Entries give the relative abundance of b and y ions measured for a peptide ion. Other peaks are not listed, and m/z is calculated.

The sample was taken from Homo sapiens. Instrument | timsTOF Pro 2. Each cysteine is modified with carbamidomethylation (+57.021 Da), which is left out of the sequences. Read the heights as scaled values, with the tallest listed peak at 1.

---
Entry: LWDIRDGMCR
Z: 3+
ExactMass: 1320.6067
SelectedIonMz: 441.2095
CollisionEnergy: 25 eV
mz_array: [397.67, 415.20, 454.22, 511.73, 523.21, 574.25, 604.77, 638.24]
intensity_array: [0.17, 0.31, 1.00, 0.39, 0.21, 0.04, 0.79, 0.12]
annotation: ["y6^2", "b3", "y7^2", "y8^2", "y4", "b9^2", "y9^2", "y5"]

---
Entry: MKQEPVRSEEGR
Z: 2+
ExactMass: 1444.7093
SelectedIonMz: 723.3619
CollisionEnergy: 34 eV
mz_array: [232.14, 361.18, 517.24, 577.26, 869.47, 929.48, 1085.54, 1186.58, 1214.58]
intensity_array: [0.58, 0.33, 1.00, 0.36, 0.36, 0.43, 0.35, 0.83, 0.64]
annotation: ["y2", "y3", "b4", "y5", "b7", "y8", "b9", "y10", "b10"]

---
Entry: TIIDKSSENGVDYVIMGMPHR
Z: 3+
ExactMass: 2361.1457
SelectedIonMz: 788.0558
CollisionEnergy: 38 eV
mz_array: [328.22, 409.23, 523.26, 540.27, 552.28, 571.34, 597.29, 630.31, 658.38, 711.84, 728.33, 841.42, 960.46, 1045.52, 1103.55, 1218.58, 1259.61, 1521.74]
intensity_array: [0.12, 0.54, 0.78, 0.39, 0.36, 0.29, 0.62, 0.29, 1.00, 0.12, 0.39, 0.41, 0.11, 0.25, 0.10, 0.09, 0.41, 0.13]
annotation: ["b3", "y3", "b10^2", "y4", "y9^2", "b5", "y5", "b12^2", "b6", "b13^2", "y6", "y7", "y17^2", "b10", "y9", "y10", "b12", "b14"]

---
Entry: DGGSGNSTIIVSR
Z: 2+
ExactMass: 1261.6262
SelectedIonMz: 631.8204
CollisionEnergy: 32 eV
mz_array: [230.08, 262.15, 317.11, 361.22, 474.30, 575.21, 587.39, 676.25, 688.44, 775.47, 889.51, 946.53]
intensity_array: [0.17, 0.33, 1.00, 0.66, 0.07, 0.17, 0.18, 0.41, 0.58, 0.29, 0.07, 0.16]
annotation: ["b3", "y2", "b4", "y3", "y4", "b7", "y5", "b8", "y6", "y7", "y8", "y9"]

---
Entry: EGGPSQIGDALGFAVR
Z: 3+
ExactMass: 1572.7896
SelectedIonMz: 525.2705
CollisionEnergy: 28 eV
mz_array: [492.29, 549.31, 556.24, 669.32, 733.44, 1018.57]
intensity_array: [0.49, 1.00, 0.36, 0.17, 0.15, 0.44]
annotation: ["y4", "y5", "b6", "b7", "y7", "y10"]